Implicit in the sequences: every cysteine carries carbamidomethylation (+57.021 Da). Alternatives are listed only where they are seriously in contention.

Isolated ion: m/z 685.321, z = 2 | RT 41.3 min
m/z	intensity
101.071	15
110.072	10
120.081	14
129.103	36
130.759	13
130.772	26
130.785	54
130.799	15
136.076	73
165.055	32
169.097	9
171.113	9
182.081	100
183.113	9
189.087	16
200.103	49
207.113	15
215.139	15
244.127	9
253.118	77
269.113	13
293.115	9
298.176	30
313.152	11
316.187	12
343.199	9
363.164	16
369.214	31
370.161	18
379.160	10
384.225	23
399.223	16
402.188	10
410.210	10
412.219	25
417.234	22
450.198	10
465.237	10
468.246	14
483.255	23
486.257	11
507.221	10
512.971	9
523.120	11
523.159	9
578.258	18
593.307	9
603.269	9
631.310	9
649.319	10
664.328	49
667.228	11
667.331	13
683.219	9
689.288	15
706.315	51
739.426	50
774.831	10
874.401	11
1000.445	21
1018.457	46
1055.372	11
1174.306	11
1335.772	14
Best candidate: AQYSQQPASGVAY (confidence 99%)
Chemical formula: C60H88N16O21
Explained intensity: 47%
Source protein: Zinc finger RNA-binding protein (ZFR, Q96KR1)
Protein's organism: Homo sapiens
Precursor neutral mass: 1368.627 Da
Fragment annotation: 101.07 Q immonium; 136.08 Y immonium; 182.08 y1; 200.10 b2; 244.13 int SGV; 253.12 y2; 313.15 int PASG; 363.16 b3; 379.16 int QYS; 412.22 int PASGV; 450.20 b4; 483.26 int PASGVA; 507.22 int QYSQ; 578.26 b5; 664.33 y7; 689.29 b6-NH3; 706.32 b6; 874.40 b8; 1000.45 b10-H2O; 1018.46 b10

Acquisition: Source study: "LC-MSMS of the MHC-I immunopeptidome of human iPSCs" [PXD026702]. Sample species: Homo sapiens. Digestion enzyme: none used. Recorded on Q Exactive HF.